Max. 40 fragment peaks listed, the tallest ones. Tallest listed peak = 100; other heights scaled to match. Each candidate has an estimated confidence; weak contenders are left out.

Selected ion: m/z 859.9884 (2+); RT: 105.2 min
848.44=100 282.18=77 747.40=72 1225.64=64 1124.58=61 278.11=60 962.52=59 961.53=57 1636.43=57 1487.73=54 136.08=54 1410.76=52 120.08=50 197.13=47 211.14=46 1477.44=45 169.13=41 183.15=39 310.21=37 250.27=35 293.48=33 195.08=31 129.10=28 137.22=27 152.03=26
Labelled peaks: y8 at 747.40, y9 at 848.44, y10 at 961.53, y11 at 1124.58, y12 at 1225.64, b2 at 197.13, b3 at 310.21, y1-H2O at 129.10, a2 at 169.13, internal PI-CO at 183.15, internal PI at 211.14, internal PIA at 282.18, imm(Y) at 136.08
Best match: VPIALTYITGIGNTSAK
P(correct): 0.90
Runners-up: none in contention
Error: +0.5 ppm
Intensity explained: 58%
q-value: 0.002
Observed mass: 1717.962 Da
Order not fixed by the main ion series: V1-P2, A4-L5, G10-K17

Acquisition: The sample: organism: bacterioplankton community (unclassified bacteria); material: seawater, 0.2-3 µm filter fraction (free-living bacteria); setting: coastal North Sea, 1 m depth, spring phytoplankton bloom; time: sampling day 7; time of day: 9 pm (late); fraction: gel slice 19. Cleaved with trypsin. Note that the data were acquired on Q Exactive with HCD fragmentation.